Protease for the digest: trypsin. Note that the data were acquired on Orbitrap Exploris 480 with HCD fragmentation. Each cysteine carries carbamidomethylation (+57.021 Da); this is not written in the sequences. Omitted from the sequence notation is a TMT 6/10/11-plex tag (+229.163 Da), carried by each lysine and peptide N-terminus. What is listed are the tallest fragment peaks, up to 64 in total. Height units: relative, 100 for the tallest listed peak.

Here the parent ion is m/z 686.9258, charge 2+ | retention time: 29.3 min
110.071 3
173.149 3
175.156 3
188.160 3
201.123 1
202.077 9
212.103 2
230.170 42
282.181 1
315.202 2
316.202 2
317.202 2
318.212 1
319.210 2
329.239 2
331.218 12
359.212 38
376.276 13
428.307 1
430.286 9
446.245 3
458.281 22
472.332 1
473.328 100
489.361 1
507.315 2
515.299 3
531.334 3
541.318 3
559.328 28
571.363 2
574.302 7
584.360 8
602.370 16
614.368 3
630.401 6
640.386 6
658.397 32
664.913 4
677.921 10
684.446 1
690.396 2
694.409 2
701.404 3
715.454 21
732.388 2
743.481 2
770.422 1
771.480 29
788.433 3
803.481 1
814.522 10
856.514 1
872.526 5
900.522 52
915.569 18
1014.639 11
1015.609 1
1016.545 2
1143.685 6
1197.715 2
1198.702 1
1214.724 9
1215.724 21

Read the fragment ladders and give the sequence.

Precursor (2+) at m/z 686.9258: neutral mass 1371.837 Da.

Take water plus a proton (19.018) as the start and read the y series from the C-terminus:
y1 376.276: +357.258 = K(+229.16)
y2 473.328: +97.052 = P
y3 602.370: +129.042 = E
y4 715.454: +113.084 = L/I
y5 814.522: +99.068 = V
y6 915.569: +101.047 = T
y7 1014.639: +99.070 = V
MH+ minus the last y ion: 358.21 = E with the terminal +229.16

In the b series, reading runs from the N-terminus and begins at a proton (1.007):
b1 359.212: +358.205 = E with the terminal +229.16
b2 458.281: +99.069 = V
b3 559.328: +101.047 = T
b4 658.397: +99.069 = V
b5 771.480: +113.083 = L/I
b6 900.522: +129.042 = E
Mass difference, last b ion to MH+ minus H2O: 454.31 = a gap that could be K(+229.16) + P

Result: EVTVLEPK, 1371.838 Da (calculated). Caveat: nothing in these steps tells L from I.

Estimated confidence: 99%
Labelled peaks: y2 = 473.33, b6 = 900.52, cleaved tag = 230.17, b1 = 359.21, b4 = 658.40, b5 = 771.48, b3 = 559.33, b2 = 458.28, y4 = 715.45, y6 = 915.57, y3 = 602.37, y1 = 376.28, a1 = 331.22, y7 = 1014.64, precursor-H2O^2+ = 677.92, y5 = 814.52, a2 = 430.29, y3-H2O = 584.36, b4-H2O = 640.39, a4 = 630.40, a6 = 872.53, b3-H2O = 541.32, a3 = 531.33, a5 = 743.48, int(VT) = 201.12